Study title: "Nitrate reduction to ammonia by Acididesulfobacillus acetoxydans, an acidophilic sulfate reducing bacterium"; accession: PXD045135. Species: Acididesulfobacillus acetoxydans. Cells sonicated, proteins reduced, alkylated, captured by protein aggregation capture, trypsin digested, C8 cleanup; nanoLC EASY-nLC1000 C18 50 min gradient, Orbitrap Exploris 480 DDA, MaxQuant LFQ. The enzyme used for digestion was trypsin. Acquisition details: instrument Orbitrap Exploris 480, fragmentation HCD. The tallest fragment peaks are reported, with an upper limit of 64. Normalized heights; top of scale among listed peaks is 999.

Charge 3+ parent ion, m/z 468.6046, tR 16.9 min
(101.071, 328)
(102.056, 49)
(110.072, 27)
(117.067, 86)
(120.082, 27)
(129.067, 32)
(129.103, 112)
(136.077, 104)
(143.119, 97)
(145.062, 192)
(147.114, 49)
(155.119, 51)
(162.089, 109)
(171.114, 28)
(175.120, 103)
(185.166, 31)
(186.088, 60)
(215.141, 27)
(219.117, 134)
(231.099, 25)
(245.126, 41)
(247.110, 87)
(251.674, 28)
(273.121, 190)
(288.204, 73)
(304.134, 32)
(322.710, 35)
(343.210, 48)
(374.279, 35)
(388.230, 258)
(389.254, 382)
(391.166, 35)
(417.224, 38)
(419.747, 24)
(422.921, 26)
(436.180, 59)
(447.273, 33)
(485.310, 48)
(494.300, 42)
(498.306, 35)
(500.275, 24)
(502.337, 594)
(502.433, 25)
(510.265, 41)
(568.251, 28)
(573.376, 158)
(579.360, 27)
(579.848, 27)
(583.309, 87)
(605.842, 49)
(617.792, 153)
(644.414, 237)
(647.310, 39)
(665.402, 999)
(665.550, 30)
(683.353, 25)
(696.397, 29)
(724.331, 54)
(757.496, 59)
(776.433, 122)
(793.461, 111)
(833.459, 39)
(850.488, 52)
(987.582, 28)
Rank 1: M[Oxidation]VGITEIAAQKVK
Conf.: 99%
Other candidates: none
Modifications: oxidation on M1 | Chemical formula: C61H110N16O19S | Mass error: +4.7 ppm | Matched intensity: 37% | Bonds covered: 9 of 12 | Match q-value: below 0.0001
Explained peaks: 147.114 y1, 374.279 y3, 502.337 y4, 251.674 y4(2+), 573.376 y5, 644.414 y6, 322.710 y6(2+), 757.496 y7, 987.582 y9, 494.300 y9(2+), 579.360 y11(2+), 247.110 b2, 304.134 b3, 417.224 b4, 647.310 b6, 129.103 y1-18, 485.310 y4-17, 583.309 b6-64, 696.397 b7-64, 219.117 a2, 447.273 parent-64(3+), 101.071 imm Q, 102.056 imm E
Probable second peptide in the scan: SGQYITLR, charge 2, m/z 469.26; its peaks: 145.062 b2, 175.120 y1, 273.121 b3, 288.204 y2, 389.254 y3, 665.402 y5, 793.461 y6, 850.488 y7